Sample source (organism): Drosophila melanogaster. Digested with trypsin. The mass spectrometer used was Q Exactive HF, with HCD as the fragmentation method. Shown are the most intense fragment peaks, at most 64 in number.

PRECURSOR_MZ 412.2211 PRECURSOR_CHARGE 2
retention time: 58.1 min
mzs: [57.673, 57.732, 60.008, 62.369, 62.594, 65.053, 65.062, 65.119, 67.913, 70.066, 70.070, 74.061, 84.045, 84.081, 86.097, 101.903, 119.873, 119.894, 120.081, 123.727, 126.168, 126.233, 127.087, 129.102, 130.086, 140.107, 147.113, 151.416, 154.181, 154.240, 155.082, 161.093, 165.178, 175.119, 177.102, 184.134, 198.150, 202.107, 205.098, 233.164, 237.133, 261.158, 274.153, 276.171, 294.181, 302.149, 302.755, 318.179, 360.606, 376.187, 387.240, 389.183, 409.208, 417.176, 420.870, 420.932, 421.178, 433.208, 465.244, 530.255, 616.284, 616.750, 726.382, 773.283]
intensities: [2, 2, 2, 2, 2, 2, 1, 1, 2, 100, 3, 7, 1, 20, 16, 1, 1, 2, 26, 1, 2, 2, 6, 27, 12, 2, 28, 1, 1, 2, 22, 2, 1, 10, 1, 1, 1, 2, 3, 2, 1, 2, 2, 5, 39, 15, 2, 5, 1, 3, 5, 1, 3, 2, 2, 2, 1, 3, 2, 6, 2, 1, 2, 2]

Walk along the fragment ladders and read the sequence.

At charge 2+, a precursor m/z of 412.2211 gives a neutral mass of 822.428 Da.

y series, read from the C-terminus, starting from water plus a proton (19.018):
y1 147.113: +128.095 = K
y2 294.181: +147.068 = F
y3 409.208: +115.027 = D
y? 726.382: +317.174 = an unassigned stretch
Difference between MH+ and the last y ion: 97.05 = P

From a start of one proton (1.007), the b ions read from the N-terminal end:
b2 155.082: +154.075 = a gap consistent with G + P
b3 302.149: +147.067 = F
b5 530.255: +228.106 = a gap consistent with D + L/I, or E + V, or M + P
Delta (MH+ - H2O - last b): 275.17 = a gap consistent with F + K

Between the cleavages of b 155.082 and y 726.382, by the precursor mass: 57.02 = G
Between the cleavages of b 302.149 and y 409.208, by the precursor mass: 113.09 = L/I

The match is PGFLDFK (calculated mass 822.428 Da). The mass differences alone cannot distinguish L from I.

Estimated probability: 0.95
Annotated peaks: 70.066 is imm(P); 84.081 is imm(K-17); 86.097 is imm(L/I); 120.081 is imm(F); 127.087 is a2; 129.102 is y1-18; 130.086 is y1-17; 147.113 is y1; 155.082 is b2; 177.102 is internal GF-28; 205.098 is internal GF; 233.164 is internal FL-28; 261.158 is internal FL; 274.153 is a3; 276.171 is y2-18; 294.181 is y2; 302.149 is b3; 318.179 is internal GFL; 376.187 is internal FLD; 409.208 is y3; 433.208 is internal GFLD; 530.255 is b5; 726.382 is y6